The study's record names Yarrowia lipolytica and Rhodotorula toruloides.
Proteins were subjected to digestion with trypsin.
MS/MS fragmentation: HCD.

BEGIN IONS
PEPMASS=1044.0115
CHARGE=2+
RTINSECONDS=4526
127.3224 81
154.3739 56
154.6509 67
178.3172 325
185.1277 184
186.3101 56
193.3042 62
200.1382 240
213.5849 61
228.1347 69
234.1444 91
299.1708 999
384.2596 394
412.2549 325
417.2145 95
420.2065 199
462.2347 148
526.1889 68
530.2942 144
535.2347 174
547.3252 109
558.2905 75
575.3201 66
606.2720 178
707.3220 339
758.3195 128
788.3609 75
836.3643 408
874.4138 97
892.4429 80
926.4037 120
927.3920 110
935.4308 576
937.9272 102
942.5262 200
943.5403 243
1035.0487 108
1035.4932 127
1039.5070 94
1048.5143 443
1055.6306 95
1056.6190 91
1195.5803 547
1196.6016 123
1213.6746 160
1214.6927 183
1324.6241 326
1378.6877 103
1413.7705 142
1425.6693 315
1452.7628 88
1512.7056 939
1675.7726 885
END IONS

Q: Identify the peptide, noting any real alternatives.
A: LANIYSTEFIVETADGESK
Conf.: 99%

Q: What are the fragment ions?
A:
- y2, 234.1444
- y4, 420.2065
- y5, 535.2347
- y6, 606.2720
- y7, 707.3220
- y8, 836.3643
- y9, 935.4308
- y10, 1048.5143
- y11, 1195.5803
- y12, 1324.6241
- y13, 1425.6693
- y14, 1512.7056
- y15, 1675.7726
- b2, 185.1277
- b3, 299.1708
- b4, 412.2549
- b5, 575.3201
- b8, 892.4429
- b9, 1039.5070
- b5-NH3, 558.2905
- a4, 384.2596
- a5, 547.3252
- precursor-NH3 2+, 1035.4932
- int NI-CO, 200.1382
- int NI, 228.1347
- int ANIY, 462.2347

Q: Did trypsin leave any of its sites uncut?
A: None present.

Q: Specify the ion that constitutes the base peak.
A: Assignment for m/z 299.1708: b3, i.e. the first 3 residues (LAN), charge 1+.

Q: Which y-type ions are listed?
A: y2, y4, y5, y6, y7, y8, y9, y10, y11, y12, y13, y14 and y15.

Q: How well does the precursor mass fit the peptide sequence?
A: A theoretical m/z of 1044.0126 puts the error at -1.0 ppm.